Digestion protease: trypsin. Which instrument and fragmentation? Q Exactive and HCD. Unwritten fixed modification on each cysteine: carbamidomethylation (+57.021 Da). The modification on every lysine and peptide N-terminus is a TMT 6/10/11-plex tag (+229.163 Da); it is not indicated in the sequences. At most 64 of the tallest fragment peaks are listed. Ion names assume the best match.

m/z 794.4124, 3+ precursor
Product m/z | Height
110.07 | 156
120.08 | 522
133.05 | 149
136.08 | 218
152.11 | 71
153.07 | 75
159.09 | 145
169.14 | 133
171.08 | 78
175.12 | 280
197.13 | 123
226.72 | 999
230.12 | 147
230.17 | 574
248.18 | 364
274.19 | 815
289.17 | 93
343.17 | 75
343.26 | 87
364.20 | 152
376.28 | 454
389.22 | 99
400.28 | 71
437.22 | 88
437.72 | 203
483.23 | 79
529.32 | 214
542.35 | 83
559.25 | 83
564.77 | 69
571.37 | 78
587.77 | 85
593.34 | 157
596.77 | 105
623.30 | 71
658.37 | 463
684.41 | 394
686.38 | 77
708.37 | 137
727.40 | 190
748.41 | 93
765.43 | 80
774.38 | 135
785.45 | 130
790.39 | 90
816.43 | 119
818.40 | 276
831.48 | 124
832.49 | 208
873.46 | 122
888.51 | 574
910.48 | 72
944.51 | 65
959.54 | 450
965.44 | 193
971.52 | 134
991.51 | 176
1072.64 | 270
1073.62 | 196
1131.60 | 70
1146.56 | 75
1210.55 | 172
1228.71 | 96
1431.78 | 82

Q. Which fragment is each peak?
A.
175.12,y1 +R
274.19,y2 +V
389.22,y3 +D
684.41,y6 +PVV
831.48,y7 +F
888.51,y8 +G
959.54,y9 +A
1072.64,y10 +L
1228.71,y12 +GV
400.28,b2 +GL
529.32,b3 +E
658.37,b4 +E
818.40,b5 +C
965.44,b6 +M(ox)
1210.55,b9 +STG
169.14,int PV-CO
197.13,int PV
120.08,imm F
133.05,imm C(cam)
230.17,tag ion

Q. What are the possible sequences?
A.
  GLEECM(ox)STGVLAGFPVVDVR | secure

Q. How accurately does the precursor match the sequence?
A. Computed m/z 794.4063, giving +7.7 ppm error.

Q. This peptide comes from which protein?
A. Elongation factor G, chloroplastic (CPEFG, Q9SI75), residues 631 to 650; it is shared, with other genes numbering 3.

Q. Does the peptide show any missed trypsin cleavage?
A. No site was missed.